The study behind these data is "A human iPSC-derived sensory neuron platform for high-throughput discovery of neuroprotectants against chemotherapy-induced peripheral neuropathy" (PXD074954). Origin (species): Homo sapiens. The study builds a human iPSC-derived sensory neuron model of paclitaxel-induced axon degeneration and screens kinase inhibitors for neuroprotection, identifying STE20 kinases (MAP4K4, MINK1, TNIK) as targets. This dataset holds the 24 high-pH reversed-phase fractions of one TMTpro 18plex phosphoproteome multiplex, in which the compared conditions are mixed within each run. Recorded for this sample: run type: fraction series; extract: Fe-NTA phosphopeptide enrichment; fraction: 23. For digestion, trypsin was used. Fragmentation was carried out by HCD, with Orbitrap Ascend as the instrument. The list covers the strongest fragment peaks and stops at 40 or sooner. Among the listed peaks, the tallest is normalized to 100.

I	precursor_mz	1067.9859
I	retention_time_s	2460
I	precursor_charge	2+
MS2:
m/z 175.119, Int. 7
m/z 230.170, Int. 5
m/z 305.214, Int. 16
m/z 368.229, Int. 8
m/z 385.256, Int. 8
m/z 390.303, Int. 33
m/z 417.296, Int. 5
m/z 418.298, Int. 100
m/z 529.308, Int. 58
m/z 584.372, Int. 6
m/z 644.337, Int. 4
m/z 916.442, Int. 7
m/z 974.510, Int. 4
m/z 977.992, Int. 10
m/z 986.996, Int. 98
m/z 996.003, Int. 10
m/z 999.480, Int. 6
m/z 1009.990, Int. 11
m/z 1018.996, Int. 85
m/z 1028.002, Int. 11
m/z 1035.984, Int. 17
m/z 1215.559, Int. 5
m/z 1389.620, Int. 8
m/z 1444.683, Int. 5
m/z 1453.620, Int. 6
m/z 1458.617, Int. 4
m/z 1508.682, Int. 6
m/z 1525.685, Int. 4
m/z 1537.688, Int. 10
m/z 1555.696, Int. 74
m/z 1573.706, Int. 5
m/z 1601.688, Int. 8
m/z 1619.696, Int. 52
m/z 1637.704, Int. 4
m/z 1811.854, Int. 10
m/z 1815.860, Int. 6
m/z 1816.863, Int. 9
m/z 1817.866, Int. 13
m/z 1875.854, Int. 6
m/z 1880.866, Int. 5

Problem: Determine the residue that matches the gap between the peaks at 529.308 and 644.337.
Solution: The spacing of 115.029 matches aspartate (D), whose residue mass is 115.027.

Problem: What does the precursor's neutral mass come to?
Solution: The calculation (m/z − 1.00728) × 2 returns 2133.957 Da.

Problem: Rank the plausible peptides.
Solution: (tmtpro)-LPS(ph)SSSEM(ox)GSQDGSPLR
Reliability: 95%

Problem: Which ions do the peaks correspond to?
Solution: 175.119 y1, 385.256 y3, 529.308 y5, 644.337 y6, 916.442 y9, 1453.620 y14, 418.298 b1, 368.229 y3-17, 999.480 y10-64, 1215.559 y12-64, 1389.620 y14-64, 1619.696 y16-98, 584.372 b3-98, 974.510 b7-98, 1508.682 b12-98, 390.303 a1, 1018.996 parent-98^2, 1035.984 parent-64^2, 305.214 whole tag

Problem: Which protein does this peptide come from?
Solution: Glutathione hydrolase 7 (GGT7, Q9UJ14), residues 70 to 86.